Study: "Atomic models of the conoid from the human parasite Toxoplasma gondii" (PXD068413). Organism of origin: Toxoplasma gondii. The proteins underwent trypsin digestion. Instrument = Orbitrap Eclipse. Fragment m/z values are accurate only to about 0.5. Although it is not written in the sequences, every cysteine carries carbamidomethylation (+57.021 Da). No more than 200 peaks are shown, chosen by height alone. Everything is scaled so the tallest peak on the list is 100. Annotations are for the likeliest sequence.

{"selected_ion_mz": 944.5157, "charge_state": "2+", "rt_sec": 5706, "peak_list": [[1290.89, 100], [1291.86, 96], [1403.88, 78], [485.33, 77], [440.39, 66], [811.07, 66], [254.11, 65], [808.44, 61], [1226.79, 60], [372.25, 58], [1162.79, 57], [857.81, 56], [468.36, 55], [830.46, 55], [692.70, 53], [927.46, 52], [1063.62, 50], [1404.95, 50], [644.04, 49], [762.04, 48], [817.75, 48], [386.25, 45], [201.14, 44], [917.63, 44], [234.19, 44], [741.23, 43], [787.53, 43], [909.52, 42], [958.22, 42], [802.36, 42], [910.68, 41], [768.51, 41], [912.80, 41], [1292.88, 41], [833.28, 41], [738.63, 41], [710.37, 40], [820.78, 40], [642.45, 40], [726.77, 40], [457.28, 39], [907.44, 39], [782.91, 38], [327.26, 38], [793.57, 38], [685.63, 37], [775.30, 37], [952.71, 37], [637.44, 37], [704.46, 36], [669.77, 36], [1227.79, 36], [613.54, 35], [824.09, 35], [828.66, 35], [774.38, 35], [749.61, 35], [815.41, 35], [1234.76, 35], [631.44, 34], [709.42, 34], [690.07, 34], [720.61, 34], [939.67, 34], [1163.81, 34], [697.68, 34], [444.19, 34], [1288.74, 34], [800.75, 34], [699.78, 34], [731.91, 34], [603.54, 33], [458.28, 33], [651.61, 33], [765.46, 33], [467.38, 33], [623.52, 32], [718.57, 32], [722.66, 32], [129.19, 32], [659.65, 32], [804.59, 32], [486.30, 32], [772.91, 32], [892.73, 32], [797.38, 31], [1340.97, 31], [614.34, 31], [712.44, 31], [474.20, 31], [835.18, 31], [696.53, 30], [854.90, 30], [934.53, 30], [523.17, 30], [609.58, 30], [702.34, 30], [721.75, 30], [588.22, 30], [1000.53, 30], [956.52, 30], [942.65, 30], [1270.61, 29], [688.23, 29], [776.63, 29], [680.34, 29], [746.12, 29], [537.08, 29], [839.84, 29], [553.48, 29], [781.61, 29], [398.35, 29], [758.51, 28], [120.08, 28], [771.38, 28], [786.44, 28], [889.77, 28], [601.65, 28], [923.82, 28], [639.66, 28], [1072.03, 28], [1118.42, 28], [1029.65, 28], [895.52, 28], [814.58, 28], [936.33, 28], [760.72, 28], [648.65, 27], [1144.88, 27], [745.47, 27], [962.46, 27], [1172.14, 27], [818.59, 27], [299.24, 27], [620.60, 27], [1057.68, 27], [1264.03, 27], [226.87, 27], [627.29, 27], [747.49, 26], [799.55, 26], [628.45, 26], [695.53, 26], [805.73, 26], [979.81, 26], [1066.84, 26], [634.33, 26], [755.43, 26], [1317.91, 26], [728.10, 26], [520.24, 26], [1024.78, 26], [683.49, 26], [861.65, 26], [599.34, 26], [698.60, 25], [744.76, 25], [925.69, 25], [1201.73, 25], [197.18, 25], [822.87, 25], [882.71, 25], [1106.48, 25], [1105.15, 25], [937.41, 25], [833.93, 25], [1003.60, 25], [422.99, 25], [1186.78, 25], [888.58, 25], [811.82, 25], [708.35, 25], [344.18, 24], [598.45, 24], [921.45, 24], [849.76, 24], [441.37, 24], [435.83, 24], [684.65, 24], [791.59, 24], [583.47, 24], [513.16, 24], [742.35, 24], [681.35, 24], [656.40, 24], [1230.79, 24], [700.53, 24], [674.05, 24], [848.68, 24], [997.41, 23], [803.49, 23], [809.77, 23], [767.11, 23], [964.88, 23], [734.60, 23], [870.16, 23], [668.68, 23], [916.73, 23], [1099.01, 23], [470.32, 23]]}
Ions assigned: {"129.19": "y1-H2O", "201.14": "b2", "234.19": "y2", "386.25": "b4", "485.33": "b5", "486.30": "b5 M+1", "598.45": "b6", "631.44": "y6", "637.44": "b7-H2O", "709.42": "b8-NH3", "787.53": "y8", "1063.62": "y10", "1162.79": "y11", "1163.81": "y11 M+1", "1403.88": "y14", "1404.95": "y14 M+1"}
Proposed peptide: LSANVIGAVM[+15.9949]EGVNAVISK, probability 0.99
Molecular formula: C81H142N22O27S
Precursor mass error: +1.7 ppm
Backbone bonds with an ion: 9 of 18
Observed mass: 1887.017 Da
Stretches of unproven order: L1-S2, A3-N4, G7-A8, M10-E11, G12-V13, N14-I17, S18-K19